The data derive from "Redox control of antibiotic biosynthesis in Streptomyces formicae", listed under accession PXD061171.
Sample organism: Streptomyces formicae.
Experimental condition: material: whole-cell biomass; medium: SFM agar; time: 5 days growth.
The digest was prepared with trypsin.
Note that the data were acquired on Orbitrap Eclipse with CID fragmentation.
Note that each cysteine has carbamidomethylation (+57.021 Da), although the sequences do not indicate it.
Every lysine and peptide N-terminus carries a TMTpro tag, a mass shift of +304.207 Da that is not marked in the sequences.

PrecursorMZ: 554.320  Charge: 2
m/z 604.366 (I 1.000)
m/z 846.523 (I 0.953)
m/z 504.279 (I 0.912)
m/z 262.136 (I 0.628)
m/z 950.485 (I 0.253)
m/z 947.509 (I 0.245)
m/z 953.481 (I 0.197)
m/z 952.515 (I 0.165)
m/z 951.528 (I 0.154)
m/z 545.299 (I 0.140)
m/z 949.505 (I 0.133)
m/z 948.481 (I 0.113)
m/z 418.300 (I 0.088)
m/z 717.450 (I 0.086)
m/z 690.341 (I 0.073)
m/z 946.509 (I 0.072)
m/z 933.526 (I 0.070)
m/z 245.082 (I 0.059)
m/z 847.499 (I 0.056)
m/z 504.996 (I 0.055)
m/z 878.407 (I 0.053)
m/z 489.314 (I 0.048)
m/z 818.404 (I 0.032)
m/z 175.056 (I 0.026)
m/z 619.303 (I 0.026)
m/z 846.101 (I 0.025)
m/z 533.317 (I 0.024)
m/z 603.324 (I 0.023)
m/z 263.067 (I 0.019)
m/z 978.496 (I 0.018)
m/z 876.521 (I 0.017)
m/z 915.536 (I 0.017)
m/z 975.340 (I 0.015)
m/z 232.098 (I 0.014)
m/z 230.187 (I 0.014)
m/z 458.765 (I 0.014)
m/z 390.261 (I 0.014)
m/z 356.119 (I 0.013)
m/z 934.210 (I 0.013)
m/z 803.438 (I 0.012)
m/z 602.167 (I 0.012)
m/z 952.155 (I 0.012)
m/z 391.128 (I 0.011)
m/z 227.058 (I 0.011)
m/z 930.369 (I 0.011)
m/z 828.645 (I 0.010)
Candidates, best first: {"LADLESR": 0.99}
Elemental formula: C41[13C]7H83N11[15N]2O16
Calculated monoisotopic mass: 1106.6256 Da
Share of listed intensity explained: 38%
Bond coverage: 5 of 6
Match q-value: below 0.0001
Residues the ladder does not order: E5-S6
Identified fragments: 418.300 -> b1, 504.279 -> y4, 604.366 -> b3, 619.303 -> y5, 690.341 -> y6, 717.450 -> b4, 933.526 -> b6